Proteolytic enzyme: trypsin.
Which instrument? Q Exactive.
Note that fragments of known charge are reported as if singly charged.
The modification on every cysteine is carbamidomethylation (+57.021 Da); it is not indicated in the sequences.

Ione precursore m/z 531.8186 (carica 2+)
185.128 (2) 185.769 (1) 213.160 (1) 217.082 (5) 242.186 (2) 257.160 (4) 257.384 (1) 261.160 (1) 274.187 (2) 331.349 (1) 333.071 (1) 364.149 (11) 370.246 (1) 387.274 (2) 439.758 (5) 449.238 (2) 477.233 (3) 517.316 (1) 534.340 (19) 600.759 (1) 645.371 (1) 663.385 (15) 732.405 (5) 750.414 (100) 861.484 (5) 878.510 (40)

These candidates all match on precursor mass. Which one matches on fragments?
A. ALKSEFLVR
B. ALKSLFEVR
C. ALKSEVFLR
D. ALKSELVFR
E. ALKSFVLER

A - ALKSEFLVR.

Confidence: 0.99
Fragment assignments:
750.41	y6
878.51	y7
534.34	y4
663.39	y5
364.15	SEF internal
732.41	y6-H2O
217.08	SE internal
861.48	y7-NH3
439.76	y7²⁺
257.16	y2-NH3
477.23	SEFL internal
387.27	y3
274.19	y2
242.19	LK internal
185.13	b2
645.37	y5-H2O
517.32	y4-NH3
261.16	FL internal
370.25	y3-NH3
213.16	LV internal